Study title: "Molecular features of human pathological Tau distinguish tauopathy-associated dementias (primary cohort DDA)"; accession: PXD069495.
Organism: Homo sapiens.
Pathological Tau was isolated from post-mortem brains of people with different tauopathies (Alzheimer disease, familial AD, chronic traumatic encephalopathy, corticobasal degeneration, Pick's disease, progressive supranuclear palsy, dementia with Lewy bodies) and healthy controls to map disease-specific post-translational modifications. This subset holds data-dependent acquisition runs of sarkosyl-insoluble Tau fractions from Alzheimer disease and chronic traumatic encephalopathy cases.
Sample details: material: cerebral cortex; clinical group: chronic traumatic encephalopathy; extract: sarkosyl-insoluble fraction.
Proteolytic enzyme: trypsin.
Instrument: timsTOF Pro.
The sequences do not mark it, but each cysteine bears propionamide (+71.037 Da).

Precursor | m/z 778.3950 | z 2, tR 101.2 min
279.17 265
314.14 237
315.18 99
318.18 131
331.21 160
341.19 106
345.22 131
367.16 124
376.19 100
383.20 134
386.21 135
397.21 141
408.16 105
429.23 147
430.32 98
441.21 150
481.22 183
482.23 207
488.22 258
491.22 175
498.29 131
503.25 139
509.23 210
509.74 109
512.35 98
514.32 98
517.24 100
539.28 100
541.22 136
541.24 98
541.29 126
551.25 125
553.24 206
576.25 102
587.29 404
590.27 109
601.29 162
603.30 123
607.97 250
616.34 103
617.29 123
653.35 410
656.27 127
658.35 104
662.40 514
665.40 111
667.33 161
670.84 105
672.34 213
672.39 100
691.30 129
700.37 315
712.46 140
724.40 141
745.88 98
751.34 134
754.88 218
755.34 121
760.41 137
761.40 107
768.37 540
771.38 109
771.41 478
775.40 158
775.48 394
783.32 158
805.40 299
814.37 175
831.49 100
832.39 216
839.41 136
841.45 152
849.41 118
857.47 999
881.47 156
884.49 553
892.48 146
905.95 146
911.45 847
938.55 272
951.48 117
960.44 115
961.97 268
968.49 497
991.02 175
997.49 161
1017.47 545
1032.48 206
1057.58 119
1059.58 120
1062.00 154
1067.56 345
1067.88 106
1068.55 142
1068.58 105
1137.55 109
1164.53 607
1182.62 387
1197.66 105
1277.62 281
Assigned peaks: [(279.17, "y_2"), (724.40, "y_6"), (832.39, "b_8"), (960.44, "b_9"), (1017.47, "b_10"), (1164.53, "b_11"), (1277.62, "b_12"), (383.20, "b_4-18"), (814.37, "b_8-18")]
Sequence: LTDACSGLQGFLIF
Estimated confidence: favoured, 70%
Competing matches: n/a
Observed mass: 1554.775 Da